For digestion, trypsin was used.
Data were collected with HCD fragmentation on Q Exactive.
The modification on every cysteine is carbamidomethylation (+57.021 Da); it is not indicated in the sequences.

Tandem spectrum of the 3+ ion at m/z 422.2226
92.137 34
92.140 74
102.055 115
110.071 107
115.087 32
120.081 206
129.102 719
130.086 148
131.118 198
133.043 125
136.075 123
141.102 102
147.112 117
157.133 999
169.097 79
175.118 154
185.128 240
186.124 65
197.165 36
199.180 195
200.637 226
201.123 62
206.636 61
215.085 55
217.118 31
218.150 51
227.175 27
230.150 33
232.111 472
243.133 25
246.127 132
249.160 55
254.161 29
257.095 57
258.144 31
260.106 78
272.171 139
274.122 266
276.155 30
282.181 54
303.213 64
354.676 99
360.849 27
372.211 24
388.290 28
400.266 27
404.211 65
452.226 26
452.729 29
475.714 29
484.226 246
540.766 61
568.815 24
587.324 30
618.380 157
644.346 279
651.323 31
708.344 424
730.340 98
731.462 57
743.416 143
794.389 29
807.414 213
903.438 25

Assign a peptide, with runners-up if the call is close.
* AIICVGGGSM(ox)KR - 99%

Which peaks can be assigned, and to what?
a2: 157.133
y7: 708.344
y7-CH4SO: 644.346
y9^2: 484.226
b2: 185.128
y8: 807.414
y1: 175.118
y8-CH4SO: 743.416
immonium C(cam): 133.043
y7^2: 354.676
y8^2: 404.211
y2: 303.213
y10^2: 540.766
y6: 651.323
y3-NH3^2: 217.118
y6-CH4SO: 587.324
y9-NH3^2: 475.714
y9-CH4SO^2 iso1: 452.729
y10^3: 360.849
y9-CH4SO^2: 452.226
y9-CH4SO: 903.438
y8-CH4SO^2: 372.211